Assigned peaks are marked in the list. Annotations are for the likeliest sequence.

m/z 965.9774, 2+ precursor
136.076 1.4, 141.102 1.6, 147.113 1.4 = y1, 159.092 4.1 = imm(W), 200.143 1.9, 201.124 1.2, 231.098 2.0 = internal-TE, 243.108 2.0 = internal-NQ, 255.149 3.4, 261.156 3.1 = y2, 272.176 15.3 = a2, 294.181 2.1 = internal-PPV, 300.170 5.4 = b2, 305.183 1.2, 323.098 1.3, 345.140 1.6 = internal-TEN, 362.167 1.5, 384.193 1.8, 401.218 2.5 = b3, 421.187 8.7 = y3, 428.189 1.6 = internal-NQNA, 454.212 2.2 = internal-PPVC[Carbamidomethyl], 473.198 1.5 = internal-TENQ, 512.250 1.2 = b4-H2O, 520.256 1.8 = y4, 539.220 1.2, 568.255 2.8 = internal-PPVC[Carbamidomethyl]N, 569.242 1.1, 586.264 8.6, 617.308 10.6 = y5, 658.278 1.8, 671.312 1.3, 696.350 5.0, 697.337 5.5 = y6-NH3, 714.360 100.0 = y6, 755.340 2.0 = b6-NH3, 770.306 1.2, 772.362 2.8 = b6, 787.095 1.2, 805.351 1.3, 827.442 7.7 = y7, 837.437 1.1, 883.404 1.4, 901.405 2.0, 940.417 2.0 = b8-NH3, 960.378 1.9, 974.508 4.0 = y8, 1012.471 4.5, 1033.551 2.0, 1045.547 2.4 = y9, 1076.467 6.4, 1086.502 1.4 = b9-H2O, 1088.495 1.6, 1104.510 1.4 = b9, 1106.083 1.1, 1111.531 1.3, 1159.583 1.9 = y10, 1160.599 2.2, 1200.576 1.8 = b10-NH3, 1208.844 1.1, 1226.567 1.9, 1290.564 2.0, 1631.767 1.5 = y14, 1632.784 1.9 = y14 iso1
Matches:
1) WITENQNAFLPPVC[Carbamidomethyl]NK - very high, 99%
Modifications: carbamidomethylation on C14
Mass error: -0.2 ppm
Share of listed intensity explained: 75%
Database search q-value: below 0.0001
From protein: 3-hydroxyanthranilate 3,4-dioxygenase (HAAO, A0A8C4GEC1)
Species: Dicentrarchus labrax
Stretches of unproven order: W1-I2, E4-Q6

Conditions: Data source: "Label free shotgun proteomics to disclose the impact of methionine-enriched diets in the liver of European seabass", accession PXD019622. organism=Dicentrarchus labrax. Experimental condition: material: liver; time: 85 days of feeding. Digestion enzyme: trypsin. Acquisition instrument: Q Exactive.